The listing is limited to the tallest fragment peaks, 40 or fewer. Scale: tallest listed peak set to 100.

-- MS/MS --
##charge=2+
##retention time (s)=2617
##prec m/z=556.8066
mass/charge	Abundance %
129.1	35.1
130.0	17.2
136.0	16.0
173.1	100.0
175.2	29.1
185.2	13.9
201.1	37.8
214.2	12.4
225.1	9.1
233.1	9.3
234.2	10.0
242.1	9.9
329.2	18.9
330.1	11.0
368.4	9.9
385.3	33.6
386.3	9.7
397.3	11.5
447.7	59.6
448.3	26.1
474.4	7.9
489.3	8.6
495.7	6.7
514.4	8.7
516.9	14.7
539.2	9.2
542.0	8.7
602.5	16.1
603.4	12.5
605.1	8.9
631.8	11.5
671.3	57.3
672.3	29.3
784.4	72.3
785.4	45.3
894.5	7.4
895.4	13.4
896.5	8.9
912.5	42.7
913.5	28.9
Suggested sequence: SLQLDGNPLR
How sure: very strong
PTMs: none; Chemical formula: C47H81N15O16; Matched intensity: 60%; Bonds covered: 5 of 9; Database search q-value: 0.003; Protein match: Leucine-rich repeat-containing protein 40 (lrrc40, Q6GPJ5); Order not shown by the fragments: S1-L2, D5-N7, P8-L9
Peak identities: 175.2 = y1 +R; 385.3 = y3 +PL; 671.3 = y6 +DGN; 784.4 = y7 +L; 912.5 = y8 +Q; 201.1 = b2 +SL; 329.2 = b3 +Q; 894.5 = y8-H2O; 895.4 = y8-NH3; 173.1 = a2; 539.2 = b5-H2O or y5-NH3; 386.3 = y3 M+1; 672.3 = y6 M+1; 785.4 = y7 M+1; 896.5 = y8-NH3 M+1; 913.5 = y8 M+1

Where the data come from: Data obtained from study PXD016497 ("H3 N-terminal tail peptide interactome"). The sample under study is from Xenopus laevis. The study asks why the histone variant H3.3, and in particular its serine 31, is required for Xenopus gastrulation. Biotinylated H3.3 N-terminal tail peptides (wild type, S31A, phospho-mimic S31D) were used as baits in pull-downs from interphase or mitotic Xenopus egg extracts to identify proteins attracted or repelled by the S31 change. Conditions of this sample: material: egg extract; extract: biotinylated H3.3 N-terminal tail peptide pull-down, streptavidin beads. Enzyme: trypsin. Fragment spectra were generated by HCD and measured on Orbitrap Fusion. Low-resolution MS/MS; allow 0.5 m/z on fragment masses.